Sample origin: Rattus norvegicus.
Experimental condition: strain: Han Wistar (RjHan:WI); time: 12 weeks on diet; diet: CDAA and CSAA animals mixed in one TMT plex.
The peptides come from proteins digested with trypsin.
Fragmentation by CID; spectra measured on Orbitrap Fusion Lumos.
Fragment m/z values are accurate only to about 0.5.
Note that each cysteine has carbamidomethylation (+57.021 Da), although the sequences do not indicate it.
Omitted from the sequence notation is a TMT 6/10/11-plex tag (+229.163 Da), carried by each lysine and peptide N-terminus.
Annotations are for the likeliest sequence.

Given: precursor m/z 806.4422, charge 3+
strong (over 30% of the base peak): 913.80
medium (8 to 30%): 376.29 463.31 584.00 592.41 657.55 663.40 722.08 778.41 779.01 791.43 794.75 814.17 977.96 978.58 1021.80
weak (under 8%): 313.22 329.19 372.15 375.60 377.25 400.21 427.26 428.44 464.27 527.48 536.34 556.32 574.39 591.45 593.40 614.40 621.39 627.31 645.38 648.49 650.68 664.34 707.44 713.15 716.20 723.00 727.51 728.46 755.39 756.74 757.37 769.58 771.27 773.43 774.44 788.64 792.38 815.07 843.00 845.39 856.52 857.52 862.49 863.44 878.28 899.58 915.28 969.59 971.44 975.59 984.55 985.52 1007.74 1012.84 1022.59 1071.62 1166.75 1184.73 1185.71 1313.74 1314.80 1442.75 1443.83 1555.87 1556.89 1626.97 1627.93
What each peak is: {"y1 +K": 376.29, "y2 +S": 463.31, "y3 +E": 592.41, "y4 +A": 663.40, "y5 +Q": 791.43, "y6 +A": 862.49, "b4": 614.40, "b5 +L": 727.51, "b6 +E": 856.52, "b7 +Q": 984.55, "b8 +S": 1071.62, "b9 +L": 1184.73, "b10 +E": 1313.74, "b10^2": 657.55, "b11 +E": 1442.75, "b11^2": 722.08, "b12 +L": 1555.87, "b12^2": 778.41, "b13 +A": 1626.97, "b13^2": 814.17, "b14^2 +Q": 878.28, "b15^2 +A": 913.80, "b16^2 +E": 977.96, "b17^2 +S": 1021.80, "y3-18": 574.39, "b9-18^2": 584.00, "y1 M+1": 377.25, "y2 M+1": 464.27, "y3 M+1": 593.40, "y4 M+1": 664.34, "b5 M+1": 728.46, "y5 M+1": 792.38, "b6 M+1": 857.52, "y6 M+1": 863.44, "b7 M+1": 985.52, "b9 M+1": 1185.71, "b10 M+1": 1314.80, "b11 M+1": 1443.83, "b12 M+1": 1556.89, "b13 M+1": 1627.93}
Putative peptide: VADVLEQSLEELAQAESK [high, 99%]
Elemental formula: C99[13C]8H179N23[15N]2O37
Backbone bonds with an ion: 14 of 17